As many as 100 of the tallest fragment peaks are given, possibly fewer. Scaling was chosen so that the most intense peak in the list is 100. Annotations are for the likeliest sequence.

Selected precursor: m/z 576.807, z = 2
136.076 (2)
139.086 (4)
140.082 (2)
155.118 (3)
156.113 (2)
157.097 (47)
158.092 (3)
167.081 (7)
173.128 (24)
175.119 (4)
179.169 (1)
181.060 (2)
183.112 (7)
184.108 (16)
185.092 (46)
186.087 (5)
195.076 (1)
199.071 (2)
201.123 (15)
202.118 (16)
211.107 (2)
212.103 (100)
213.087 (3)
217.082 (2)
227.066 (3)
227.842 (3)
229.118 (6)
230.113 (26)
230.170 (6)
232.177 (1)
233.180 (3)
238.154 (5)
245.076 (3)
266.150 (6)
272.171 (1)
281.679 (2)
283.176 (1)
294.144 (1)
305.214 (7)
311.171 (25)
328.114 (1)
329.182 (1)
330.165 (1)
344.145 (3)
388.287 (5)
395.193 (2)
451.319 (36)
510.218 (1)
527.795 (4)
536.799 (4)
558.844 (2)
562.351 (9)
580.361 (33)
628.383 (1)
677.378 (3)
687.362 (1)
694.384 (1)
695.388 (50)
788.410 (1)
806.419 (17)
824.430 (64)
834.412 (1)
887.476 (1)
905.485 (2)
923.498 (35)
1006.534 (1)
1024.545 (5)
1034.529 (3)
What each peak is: y1 451.319, y2 580.361, y3 695.388, y4 824.430, y5 923.498, y6 1024.545, b2 230.113, b3 329.182, y2-H2O 562.351, y3-H2O 677.378, y4-H2O 806.419, y5-H2O 905.485, y6-H2O 1006.534, b2-H2O 212.103, b2-NH3 213.087, b3-H2O 311.171, a2 202.118, int. TV-CO 173.128, int. TV-H2O 183.112, int. TV 201.123, int. VE-H2O 211.107, int. ED-CO 217.082, int. ED-H2O 227.066, int. VE 229.118, int. ED 245.076, int. TVE 330.165, int. VED 344.145, cleaved tag 305.214
Putative peptide: QTVEDEK[+304.2071]
Probability correct: 99%
Calculated monoisotopic mass: 1151.5995 Da; Bond coverage: 6 of 6; Species: Homo sapiens; Neutral mass: 1151.599 Da; Residues the ladder does not order: none

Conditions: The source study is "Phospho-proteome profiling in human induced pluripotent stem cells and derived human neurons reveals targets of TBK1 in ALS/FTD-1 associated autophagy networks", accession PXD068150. This one is from Homo sapiens. Sample details: method: TMTpro 18-plex, Orbitrap HCD MS2. enzyme=trypsin. Method used for fragmentation: HCD.